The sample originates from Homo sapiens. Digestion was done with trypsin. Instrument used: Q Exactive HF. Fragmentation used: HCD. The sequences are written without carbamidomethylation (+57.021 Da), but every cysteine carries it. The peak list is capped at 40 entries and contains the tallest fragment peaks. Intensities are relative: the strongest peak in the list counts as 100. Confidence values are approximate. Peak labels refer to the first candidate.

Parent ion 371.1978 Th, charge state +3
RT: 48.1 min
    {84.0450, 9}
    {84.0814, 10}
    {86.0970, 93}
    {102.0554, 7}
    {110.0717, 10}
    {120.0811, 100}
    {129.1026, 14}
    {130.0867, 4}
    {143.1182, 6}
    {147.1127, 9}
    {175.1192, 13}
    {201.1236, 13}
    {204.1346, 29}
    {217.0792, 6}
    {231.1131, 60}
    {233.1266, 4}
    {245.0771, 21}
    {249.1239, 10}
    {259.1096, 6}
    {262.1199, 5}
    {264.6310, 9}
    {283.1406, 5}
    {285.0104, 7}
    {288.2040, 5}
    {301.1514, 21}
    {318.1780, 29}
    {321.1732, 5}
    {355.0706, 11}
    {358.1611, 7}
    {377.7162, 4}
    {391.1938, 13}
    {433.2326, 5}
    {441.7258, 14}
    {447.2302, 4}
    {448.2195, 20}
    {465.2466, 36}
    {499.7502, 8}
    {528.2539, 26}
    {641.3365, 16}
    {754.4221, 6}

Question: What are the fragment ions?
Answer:
84.05 → imm E-H2O
86.10 → imm L/I
102.06 → imm E
110.07 → imm H
175.12 → y1
201.12 → a2
264.63 → y4 2+
321.17 → y5 2+
358.16 → b3
377.72 → y6 2+
391.19 → y3
433.23 → y7-H2O 2+
499.75 → y8 2+
528.25 → y4
641.34 → y5
754.42 → y6

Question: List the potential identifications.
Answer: IDELLHSER
Conf.: secure, 99%

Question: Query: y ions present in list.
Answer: y1, y3, y4, y5, y6 and y8.

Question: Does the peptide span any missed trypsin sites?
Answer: No missed cleavages.